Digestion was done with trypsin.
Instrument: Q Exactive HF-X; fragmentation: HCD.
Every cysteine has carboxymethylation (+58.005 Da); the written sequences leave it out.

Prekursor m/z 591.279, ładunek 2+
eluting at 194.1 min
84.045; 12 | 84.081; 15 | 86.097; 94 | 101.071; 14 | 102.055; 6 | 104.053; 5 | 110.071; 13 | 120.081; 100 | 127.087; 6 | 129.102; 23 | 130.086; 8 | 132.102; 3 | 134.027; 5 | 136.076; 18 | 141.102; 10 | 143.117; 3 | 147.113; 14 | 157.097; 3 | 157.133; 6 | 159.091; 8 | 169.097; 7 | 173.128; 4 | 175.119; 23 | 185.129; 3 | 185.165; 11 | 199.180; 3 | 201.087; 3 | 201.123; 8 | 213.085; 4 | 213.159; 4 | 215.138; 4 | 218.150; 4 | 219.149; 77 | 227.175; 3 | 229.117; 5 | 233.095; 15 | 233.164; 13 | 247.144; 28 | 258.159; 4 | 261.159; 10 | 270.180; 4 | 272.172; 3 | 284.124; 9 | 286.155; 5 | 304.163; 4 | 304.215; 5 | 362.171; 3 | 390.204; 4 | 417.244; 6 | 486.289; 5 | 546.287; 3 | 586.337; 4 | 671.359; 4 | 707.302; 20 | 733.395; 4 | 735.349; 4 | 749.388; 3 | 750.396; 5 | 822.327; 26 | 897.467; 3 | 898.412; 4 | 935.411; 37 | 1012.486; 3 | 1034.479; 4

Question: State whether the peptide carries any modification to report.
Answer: None.

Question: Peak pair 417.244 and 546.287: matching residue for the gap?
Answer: The spacing of 129.043 matches glutamate (E), whose residue mass is 129.043.

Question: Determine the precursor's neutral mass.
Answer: The m/z less the proton mass (1.00728), all multiplied by 2, is 1180.543 Da.

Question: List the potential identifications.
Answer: FVIDCEIER (confident)

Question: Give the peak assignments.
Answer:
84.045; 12 E-H2O immonium | 84.081; 15 ? | 86.097; 94 L/I immonium | 101.071; 14 ? | 102.055; 6 E immonium | 104.053; 5 ? | 110.071; 13 ? | 120.081; 100 F immonium | 127.087; 6 ? | 129.102; 23 ? | 130.086; 8 ? | 132.102; 3 ? | 134.027; 5 ? | 136.076; 18 ? | 141.102; 10 ? | 143.117; 3 ? | 147.113; 14 ? | 157.097; 3 ? | 157.133; 6 ? | 159.091; 8 ? | 169.097; 7 ? | 173.128; 4 ? | 175.119; 23 y1 | 185.129; 3 ? | 185.165; 11 internal VI-CO | 199.180; 3 ? | 201.087; 3 ? | 201.123; 8 internal ID-CO | 213.085; 4 ? | 213.159; 4 internal VI | 215.138; 4 ? | 218.150; 4 ? | 219.149; 77 a2 | 227.175; 3 ? | 229.117; 5 internal ID | 233.095; 15 ? | 233.164; 13 ? | 247.144; 28 b2 | 258.159; 4 ? | 261.159; 10 ? | 270.180; 4 ? | 272.172; 3 ? | 284.124; 9 ? | 286.155; 5 ? | 304.163; 4 y2 | 304.215; 5 ? | 362.171; 3 ? | 390.204; 4 ? | 417.244; 6 y3 | 486.289; 5 ? | 546.287; 3 y4 | 586.337; 4 ? | 671.359; 4 ? | 707.302; 20 y5 | 733.395; 4 ? | 735.349; 4 ? | 749.388; 3 ? | 750.396; 5 ? | 822.327; 26 y6 | 897.467; 3 ? | 898.412; 4 ? | 935.411; 37 y7 | 1012.486; 3 ? | 1034.479; 4 y8

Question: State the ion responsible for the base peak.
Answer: m/z 120.081: F immonium, the immonium ion of phenylalanine.

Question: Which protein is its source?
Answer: Glutamate receptor 4 (Gria4, Q9Z2W8, Mus musculus), residues 209 to 217; number of other genes with the same peptide: 2.